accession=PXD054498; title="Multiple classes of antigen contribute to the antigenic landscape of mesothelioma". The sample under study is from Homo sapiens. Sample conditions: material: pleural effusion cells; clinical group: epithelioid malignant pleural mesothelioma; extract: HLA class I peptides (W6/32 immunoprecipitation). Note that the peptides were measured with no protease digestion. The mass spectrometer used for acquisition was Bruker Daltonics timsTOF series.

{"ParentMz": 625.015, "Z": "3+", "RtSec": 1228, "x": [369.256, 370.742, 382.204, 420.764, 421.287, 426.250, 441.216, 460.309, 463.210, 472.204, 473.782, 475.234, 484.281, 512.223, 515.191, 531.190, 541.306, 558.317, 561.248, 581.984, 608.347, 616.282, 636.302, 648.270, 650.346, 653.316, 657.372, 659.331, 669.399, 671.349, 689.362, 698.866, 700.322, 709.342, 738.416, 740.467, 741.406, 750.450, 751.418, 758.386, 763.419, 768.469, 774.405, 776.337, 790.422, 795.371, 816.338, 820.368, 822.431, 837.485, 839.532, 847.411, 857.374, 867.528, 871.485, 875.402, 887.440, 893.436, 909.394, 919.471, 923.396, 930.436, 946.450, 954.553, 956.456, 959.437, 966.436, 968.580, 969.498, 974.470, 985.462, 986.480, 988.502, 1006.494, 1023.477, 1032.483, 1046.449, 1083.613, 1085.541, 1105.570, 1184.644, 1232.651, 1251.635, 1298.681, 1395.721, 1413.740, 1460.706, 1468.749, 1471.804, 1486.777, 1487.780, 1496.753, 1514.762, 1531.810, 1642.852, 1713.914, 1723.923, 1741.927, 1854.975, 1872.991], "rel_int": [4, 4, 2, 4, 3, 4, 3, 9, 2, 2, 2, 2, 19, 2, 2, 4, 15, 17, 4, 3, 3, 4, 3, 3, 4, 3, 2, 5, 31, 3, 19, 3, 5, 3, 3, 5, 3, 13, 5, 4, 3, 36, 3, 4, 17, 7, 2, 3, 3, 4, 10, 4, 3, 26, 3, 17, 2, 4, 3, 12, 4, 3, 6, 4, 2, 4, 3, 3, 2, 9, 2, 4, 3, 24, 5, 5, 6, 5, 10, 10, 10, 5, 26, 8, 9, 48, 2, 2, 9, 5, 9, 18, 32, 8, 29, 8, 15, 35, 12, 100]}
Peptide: RIVDGKVVSETNDTKVL 0.99
PTMs: none | Chemical formula: C80H141N23O28 | Explained intensity: 57% | Bond coverage: 14 of 16 | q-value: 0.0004 | Protein: Keratin, type I cytoskeletal 18 (KRT18, P05783) | Taxon: Homo sapiens | Observed mass: 1872.023 Da | Stretches of unproven order: R1-V3
Matched peaks: 1413.74 is b13, 768.47 is b7, 1741.93 is b16, 1514.76 is b14, 669.40 is b6, 1642.85 is b15, 867.53 is b8, 1006.49 is y9, 484.28 is b4, 689.36 is y6, 1496.75 is b14-H2O, 558.32 is y5-NH3, 790.42 is y7, 1723.92 is b16-H2O, 541.31 is b5, 750.45 is b7-H2O, 919.47 is y8, 1184.64 is b11, 1105.57 is y10, 839.53 is a8, 1395.72 is b13-H2O, 1487.78 is y14-NH3, 460.31 is y4, 1713.91 is a16, 1298.68 is b12, 740.47 is a7, 751.42 is b7-NH3, 1486.78 is y14-H2O, 1083.61 is b10, 369.26 is b3, 954.55 is b9, 698.87 is b13-NH3++, 671.35 is y6-H2O, 871.49 is b16++, 988.50 is y9-H2O